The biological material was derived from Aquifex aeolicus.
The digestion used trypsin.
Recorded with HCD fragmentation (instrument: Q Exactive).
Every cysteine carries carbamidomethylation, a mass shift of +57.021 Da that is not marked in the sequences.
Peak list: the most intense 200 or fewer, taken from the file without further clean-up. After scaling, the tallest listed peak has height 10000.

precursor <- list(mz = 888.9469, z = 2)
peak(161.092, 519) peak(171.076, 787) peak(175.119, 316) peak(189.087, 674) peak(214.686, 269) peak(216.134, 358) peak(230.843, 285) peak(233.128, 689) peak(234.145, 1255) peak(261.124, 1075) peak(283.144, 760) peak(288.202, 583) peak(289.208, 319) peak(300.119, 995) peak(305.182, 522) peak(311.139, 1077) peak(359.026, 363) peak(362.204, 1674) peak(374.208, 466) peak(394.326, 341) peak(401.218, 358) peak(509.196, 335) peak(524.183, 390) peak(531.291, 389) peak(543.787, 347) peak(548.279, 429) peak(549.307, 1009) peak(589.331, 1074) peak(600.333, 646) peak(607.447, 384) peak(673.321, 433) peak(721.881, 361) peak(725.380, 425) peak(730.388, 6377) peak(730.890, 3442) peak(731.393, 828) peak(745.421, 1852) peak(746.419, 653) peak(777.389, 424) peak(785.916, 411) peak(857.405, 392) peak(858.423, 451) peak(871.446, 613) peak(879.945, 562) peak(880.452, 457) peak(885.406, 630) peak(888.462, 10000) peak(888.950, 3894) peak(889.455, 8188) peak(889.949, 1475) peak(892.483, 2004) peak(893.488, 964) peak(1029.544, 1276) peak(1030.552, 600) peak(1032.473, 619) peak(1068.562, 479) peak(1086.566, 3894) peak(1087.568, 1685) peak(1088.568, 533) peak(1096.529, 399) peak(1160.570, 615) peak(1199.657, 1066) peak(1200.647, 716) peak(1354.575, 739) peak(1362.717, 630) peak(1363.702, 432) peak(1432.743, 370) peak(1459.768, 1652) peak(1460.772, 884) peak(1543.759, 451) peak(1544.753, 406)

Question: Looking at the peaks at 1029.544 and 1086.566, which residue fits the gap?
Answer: The gap is 57.022, which matches glycine (G), residue mass 57.021.

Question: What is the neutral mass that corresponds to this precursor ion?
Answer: 1775.879 Da, where the mass equals 2 times (m/z − 1.00728).

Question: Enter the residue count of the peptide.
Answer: The peptide has 18 residues.

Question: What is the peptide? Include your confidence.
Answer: TSEPYLGHFGVGGIGASK
How sure: 0.99
Next best: none

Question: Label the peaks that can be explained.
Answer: 161.092 [a2], 171.076 [b2-18], 189.087 [b2], 216.134 [y2-18], 233.128 [int. PY-28], 234.145 [y2], 261.124 [int. PY], 300.119 [b3-18], 305.182 [y3], 362.204 [y4], 374.208 [int. PYL], 543.787 [y12(2+)], 589.331 [y7], 600.333 [y13(2+)], 673.321 [b6-18], 721.881 [y15-17(2+)], 730.388 [y15(2+)], 730.890 [y15(2+) iso1], 731.393 [y15(2+) iso2], 745.421 [y9], 746.419 [y9 iso1], 879.945 [prec-18(2+)], 880.452 [prec-18(2+) iso1], 885.406 [b8], 888.950 [prec(2+)], 889.455 [prec(2+) iso1], 892.483 [y10], 893.488 [y10 iso1], 1029.544 [y11], 1030.552 [y11 iso1], 1032.473 [b9], 1068.562 [y12-18], 1086.566 [y12], 1087.568 [y12 iso1], 1088.568 [y12 iso2], 1199.657 [y13], 1362.717 [y14], 1459.768 [y15], 1460.772 [y15 iso1], 1543.759 [b16], 1544.753 [b16 iso1]

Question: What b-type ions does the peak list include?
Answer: b2, b8, b9 and b16.

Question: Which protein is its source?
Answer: Sulfide-quinone reductase (sqr, O67931), residues 186 to 203.